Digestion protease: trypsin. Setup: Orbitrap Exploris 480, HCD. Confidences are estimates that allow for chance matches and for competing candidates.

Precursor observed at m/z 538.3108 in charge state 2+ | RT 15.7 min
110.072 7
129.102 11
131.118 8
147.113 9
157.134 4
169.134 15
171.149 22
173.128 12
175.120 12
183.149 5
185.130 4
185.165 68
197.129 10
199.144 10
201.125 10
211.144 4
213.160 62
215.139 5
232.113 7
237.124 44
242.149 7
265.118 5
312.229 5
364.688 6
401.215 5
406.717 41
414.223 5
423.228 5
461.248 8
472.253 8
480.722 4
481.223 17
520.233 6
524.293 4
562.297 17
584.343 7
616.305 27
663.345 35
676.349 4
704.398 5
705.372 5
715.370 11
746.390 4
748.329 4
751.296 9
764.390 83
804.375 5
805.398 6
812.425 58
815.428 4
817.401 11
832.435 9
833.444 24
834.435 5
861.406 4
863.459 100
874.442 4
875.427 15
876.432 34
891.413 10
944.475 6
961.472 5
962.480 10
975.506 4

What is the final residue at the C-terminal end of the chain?
It is arginine (R).

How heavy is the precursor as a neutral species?
1074.607 Da, the result of (m/z minus 1.00728) times 2.

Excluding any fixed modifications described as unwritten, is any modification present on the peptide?
None.

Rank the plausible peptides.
{"LVVTTTSQAR": 0.99}

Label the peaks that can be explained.
m/z 175.120: y1 +R
m/z 461.248: y4 +SQA
m/z 562.297: y5 +T
m/z 663.345: y6 +T
m/z 764.390: y7 +T
m/z 863.459: y8 +V
m/z 213.160: b2 +LV
m/z 312.229: b3 +V
m/z 423.228: y8-18^2+
m/z 185.165: a2
m/z 171.149: VV-28 internal
m/z 173.128: VT-28 internal
m/z 199.144: VV internal
m/z 201.125: VT internal
Looks chimeric with: TYPVNTPER (2+, m/z 538.77): b2 265.118, y3 401.215, y5 616.305, y6 715.370, y7 812.425